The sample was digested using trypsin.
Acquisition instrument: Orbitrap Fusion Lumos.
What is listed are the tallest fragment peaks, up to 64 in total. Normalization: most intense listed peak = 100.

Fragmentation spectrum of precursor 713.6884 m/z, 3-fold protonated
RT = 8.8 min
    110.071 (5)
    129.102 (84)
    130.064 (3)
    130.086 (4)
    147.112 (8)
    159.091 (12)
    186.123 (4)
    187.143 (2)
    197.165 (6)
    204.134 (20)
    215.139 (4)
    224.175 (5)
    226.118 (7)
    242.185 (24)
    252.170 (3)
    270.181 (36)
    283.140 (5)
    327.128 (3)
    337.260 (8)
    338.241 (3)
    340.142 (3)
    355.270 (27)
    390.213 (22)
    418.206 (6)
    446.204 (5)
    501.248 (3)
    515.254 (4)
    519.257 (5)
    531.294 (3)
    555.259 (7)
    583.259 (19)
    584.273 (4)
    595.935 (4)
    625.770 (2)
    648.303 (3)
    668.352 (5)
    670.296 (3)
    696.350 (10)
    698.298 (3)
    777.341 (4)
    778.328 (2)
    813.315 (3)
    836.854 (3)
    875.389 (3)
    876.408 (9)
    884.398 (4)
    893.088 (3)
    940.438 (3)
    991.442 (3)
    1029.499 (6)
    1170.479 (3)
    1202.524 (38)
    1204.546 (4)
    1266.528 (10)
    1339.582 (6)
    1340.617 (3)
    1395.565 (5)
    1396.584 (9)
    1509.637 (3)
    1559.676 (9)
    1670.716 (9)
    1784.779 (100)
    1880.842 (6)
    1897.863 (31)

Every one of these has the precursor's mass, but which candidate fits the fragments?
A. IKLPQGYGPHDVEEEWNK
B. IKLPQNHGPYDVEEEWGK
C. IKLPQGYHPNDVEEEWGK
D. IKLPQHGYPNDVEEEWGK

The answer is C. b and y ions that find a matching peak: 8 for A, 13 for B, 16 for C and 14 for D.

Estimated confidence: high, 99%
Peak assignments:
* 110.071 = imm H
* 129.102 = y1-H2O
* 130.086 = y1-NH3
* 147.112 = y1
* 159.091 = imm W
* 186.123 = y2-H2O
* 204.134 = y2
* 224.175 = b2-H2O
* 226.118 = internal PQ
* 242.185 = b2
* 283.140 = internal PQG
* 327.128 = internal PND
* 337.260 = b3-H2O
* 338.241 = b3-NH3
* 355.270 = b3
* 390.213 = y3
* 446.204 = internal PQGY
* 501.248 = y4-H2O
* 519.257 = y4
* 583.259 = internal PQGYH
* 648.303 = y5
* 670.296 = y11(2+)
* 777.341 = y6
* 876.408 = y7
* 940.438 = y16-H2O(2+)
* 991.442 = y8
* 1202.524 = y10
* 1339.582 = y11
* 1559.676 = y13
* 1670.716 = y14-NH3
* 1784.779 = y15
* 1880.842 = y16-NH3
* 1897.863 = y16